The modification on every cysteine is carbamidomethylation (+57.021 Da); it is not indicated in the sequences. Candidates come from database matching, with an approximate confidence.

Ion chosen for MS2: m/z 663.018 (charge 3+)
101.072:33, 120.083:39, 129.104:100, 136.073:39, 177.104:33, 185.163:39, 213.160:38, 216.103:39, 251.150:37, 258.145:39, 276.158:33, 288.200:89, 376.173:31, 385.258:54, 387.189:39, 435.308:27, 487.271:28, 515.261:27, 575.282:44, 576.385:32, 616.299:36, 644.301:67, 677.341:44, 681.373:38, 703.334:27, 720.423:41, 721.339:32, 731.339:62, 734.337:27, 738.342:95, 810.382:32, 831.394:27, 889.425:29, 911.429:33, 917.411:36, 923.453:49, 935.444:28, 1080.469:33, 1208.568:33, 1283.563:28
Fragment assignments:
276.158 y2 +EK
810.382 y6
911.429 y7 +T
1283.563 y10 +EDQ
831.394 y13++ +HLK
213.160 b2 +VI
576.385 b5 +LHL
258.145 y2-H2O
387.189 y3-H2O
185.163 a2
101.072 imm(Q)
136.073 imm(Y)
Match: VILHLKEDQTEYIEEK
Reliability: 90%
Modifications: none
Molecular formula: C89H143N21O30
Theoretical neutral mass: 1986.0310 Da
Explained intensity: 25%
Order not fixed by the main ion series: V1-I2, H4-L5, E7-Q9, E11-E14, E15-K16

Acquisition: Sample organism: Cyprinus carpio. Recorded for this sample: material: skin mucus; treatment: non-exposed control; group: non-exposed control. The protease used was trypsin. The instrument used was TripleTOF 5600.